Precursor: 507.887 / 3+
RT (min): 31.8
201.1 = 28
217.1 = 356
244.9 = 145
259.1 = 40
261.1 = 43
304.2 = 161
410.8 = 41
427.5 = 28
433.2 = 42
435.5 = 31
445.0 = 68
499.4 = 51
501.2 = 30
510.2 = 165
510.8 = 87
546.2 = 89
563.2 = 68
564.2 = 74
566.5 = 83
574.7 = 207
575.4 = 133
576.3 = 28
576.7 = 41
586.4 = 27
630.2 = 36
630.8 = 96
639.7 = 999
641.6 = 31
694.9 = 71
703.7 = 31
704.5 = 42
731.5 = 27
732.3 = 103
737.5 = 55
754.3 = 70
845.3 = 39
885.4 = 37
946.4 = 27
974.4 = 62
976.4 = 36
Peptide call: DEEEMRGEIEER (99%)
Mods: none
Calculated monoisotopic mass: 1520.6413 Da
Intensity explained: 62%
Bond coverage: 8 of 11
Protein: Histone-binding protein MSI1 (MSI1, O22467)
Observed mass: 1520.639 Da
Stretches of unproven order: M5-R6, G7-E8, E11-R12
Identified fragments: 217.1 [a2] | 244.9 [b2] | 304.2 [y2] | 433.2 [y3] | 510.2 [y8^2] | 546.2 [y4] | 574.7 [y9^2] | 630.2 [y10-18^2] | 639.7 [y10^2] | 703.7 [y11^2] | 732.3 [y6] | 976.4 [b8]

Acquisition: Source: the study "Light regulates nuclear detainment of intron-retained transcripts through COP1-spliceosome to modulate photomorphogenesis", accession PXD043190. The analysed material came from Arabidopsis thaliana. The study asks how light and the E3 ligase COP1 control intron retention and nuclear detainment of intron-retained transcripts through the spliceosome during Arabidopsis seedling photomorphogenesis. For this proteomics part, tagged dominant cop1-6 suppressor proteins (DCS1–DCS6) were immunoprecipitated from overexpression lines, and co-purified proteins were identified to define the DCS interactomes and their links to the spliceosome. Experimental condition: genotype: DCS5 overexpression (YFP tag); treatment: immunoprecipitation bait DCS5 (YFP tag). For digestion, trypsin was used. How were the spectra acquired? On Orbitrap Fusion, using HCD. Fragment m/z values are accurate only to about 0.5.